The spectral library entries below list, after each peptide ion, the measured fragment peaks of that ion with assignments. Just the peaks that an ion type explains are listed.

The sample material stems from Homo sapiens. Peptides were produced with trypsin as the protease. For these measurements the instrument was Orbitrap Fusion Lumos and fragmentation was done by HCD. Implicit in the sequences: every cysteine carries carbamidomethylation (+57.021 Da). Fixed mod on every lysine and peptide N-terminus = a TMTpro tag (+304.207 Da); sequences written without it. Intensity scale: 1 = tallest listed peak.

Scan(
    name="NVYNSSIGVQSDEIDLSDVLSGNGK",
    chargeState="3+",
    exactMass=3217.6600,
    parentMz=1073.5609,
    msms={
    305.214: (0.08, "intact tag"),
    332.108: (0.11, "int SDE"),
    419.257: (0.16, "b1"),
    451.320: (0.19, "y1"),
    460.166: (0.13, "int QSDE"),
    508.341: (0.43, "y2"),
    518.325: (0.37, "b2"),
    622.384: (0.22, "y3"),
    662.380: (0.09, "y4-NH3"),
    679.405: (0.72, "y4"),
    681.389: (0.35, "b3"),
    749.414: (0.09, "y5-NH3"),
    766.437: (1.00, "y5"),
    795.431: (0.33, "b4"),
    862.498: (0.12, "y6-NH3"),
    879.521: (0.72, "y6"),
    882.463: (0.22, "b5"),
    951.485: (0.25, "b6-H2O"),
    969.496: (0.59, "b6"),
    978.589: (0.12, "y7"),
    1064.570: (0.27, "b7-H2O"),
    1082.579: (0.59, "b7"),
    1093.618: (0.17, "y8"),
    1139.601: (0.43, "b8"),
    1180.649: (0.27, "y9"),
    1210.676: (0.10, "a9"),
    1221.650: (0.07, "b9-NH3"),
    1238.670: (0.75, "b9"),
    1293.732: (0.11, "y10"),
    1366.726: (0.20, "b10"),
    1408.760: (0.13, "y11")
}
)
Confidence: 99%